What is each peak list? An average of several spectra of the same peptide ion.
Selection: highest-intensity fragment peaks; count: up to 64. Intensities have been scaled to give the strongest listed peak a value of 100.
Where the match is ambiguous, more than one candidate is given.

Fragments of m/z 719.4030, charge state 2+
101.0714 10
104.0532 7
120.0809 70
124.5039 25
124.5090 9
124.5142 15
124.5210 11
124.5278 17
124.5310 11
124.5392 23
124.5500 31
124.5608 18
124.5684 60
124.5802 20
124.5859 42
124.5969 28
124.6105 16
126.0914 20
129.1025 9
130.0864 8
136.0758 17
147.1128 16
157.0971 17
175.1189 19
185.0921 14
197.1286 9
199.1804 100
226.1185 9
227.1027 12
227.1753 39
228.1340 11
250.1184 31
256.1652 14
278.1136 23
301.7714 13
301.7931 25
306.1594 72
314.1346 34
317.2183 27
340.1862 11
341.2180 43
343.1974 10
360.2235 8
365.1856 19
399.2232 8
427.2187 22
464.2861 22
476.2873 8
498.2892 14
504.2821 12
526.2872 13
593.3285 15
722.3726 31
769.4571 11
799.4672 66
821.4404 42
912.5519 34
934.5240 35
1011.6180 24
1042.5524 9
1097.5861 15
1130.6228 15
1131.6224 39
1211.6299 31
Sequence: LINYLVEEFK[Acetyl]K, very high, 99%
Modified residues: acetylation on K10
Elemental formula: C69H108N14O19
Calculated monoisotopic mass: 1436.7915 Da
Matched intensity: 37%
Protein's organism: Escherichia coli
Labelled peaks:
147.1128 → y1+
317.2183 → y2+
464.2861 → y3+
593.3285 → y4+
722.3726 → y5+
821.4404 → y6+
934.5240 → y7+
1097.5861 → y8+
1211.6299 → y9+
227.1753 → b2+
341.2180 → b3+
504.2821 → b4+
129.1025 → y1-H2O+
130.0864 → y1-NH3+
199.1804 → a2+
476.2873 → a4+
120.0809 → immonium F
126.0914 → immonium K(ac)-NH3
136.0758 → immonium Y

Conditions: In terms of species, the sample is from Escherichia coli. The method of fragmentation was HCD.